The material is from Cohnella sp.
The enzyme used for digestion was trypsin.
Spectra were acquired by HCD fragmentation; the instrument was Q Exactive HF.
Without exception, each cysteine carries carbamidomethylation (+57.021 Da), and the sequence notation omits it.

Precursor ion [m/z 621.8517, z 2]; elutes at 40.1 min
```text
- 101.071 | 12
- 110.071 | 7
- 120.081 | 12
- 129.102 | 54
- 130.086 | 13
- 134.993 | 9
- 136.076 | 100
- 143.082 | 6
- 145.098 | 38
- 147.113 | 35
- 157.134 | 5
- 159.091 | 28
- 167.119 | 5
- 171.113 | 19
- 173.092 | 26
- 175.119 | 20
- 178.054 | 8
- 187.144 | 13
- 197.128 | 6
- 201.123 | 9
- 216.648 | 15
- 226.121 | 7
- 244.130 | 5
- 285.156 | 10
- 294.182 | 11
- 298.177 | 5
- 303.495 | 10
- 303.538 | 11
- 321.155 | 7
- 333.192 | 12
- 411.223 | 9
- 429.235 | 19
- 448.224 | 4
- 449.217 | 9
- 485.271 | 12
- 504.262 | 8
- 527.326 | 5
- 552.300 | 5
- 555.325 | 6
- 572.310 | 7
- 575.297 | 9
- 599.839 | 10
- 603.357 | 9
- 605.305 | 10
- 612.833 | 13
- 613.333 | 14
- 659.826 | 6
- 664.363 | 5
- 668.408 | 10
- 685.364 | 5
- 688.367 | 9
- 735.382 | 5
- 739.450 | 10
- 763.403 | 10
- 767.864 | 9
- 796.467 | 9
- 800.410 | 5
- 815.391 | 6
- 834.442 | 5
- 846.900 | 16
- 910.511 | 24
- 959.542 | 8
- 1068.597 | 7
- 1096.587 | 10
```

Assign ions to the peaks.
[(147.113, "y1 +K"), (333.192, "y2 +W"), (504.262, "y4 +GN"), (575.297, "y5 +A"), (688.367, "y6 +I"), (555.325, "b5"), (668.408, "b6 +I"), (739.450, "b7 +A"), (796.467, "b8 +G"), (910.511, "b9 +N"), (1096.587, "b10 +W"), (129.102, "y1-H2O"), (130.086, "y1-NH3"), (1068.597, "a10"), (613.333, "precursor-NH3(2+)"), (159.091, "imm. W")]

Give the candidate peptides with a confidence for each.
SRTPIIAGNWK
Confidence: 99%

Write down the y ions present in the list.
y1, y2, y4, y5 and y6.